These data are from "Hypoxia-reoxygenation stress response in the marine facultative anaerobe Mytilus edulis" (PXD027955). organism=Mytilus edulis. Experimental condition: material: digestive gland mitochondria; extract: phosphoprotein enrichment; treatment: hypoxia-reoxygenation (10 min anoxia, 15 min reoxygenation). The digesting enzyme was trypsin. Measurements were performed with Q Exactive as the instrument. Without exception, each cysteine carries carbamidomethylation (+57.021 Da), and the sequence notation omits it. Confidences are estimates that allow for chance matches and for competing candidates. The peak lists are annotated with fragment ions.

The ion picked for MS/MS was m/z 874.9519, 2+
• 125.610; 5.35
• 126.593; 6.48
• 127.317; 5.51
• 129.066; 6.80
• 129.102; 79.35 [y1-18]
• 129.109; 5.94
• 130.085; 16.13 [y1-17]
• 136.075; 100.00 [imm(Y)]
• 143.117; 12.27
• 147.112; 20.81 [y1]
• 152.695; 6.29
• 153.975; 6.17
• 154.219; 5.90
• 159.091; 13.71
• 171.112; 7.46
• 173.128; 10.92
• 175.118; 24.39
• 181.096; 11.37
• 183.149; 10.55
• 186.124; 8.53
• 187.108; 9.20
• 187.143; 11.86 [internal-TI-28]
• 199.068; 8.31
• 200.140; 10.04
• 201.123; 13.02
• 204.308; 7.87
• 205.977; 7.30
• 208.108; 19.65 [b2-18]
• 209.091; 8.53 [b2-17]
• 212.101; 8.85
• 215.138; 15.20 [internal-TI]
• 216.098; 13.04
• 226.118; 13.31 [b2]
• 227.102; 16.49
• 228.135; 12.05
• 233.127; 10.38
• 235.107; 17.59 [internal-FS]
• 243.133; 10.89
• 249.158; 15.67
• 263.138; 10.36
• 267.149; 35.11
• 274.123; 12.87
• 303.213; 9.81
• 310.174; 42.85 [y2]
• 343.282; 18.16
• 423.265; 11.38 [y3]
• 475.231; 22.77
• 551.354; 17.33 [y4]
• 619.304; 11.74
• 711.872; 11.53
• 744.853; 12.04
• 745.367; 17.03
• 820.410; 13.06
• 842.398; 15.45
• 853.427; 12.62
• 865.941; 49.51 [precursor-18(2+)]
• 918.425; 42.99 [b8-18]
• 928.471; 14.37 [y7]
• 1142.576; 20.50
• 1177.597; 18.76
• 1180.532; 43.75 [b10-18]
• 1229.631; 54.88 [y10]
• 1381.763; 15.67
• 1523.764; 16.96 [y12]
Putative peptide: QPFFSTIDFDKLYK [secure, 99%]
Chemical formula: C85H121N17O23
Calculated mass: 1747.8821 Da
Error: +4.1 ppm
Intensity explained: 52%
Cleavages seen: 7 of 13
From protein: non-specific serine/threonine protein kinase (MEDL_26216, A0A8S3RZG8)
Precursor neutral mass: 1747.889 Da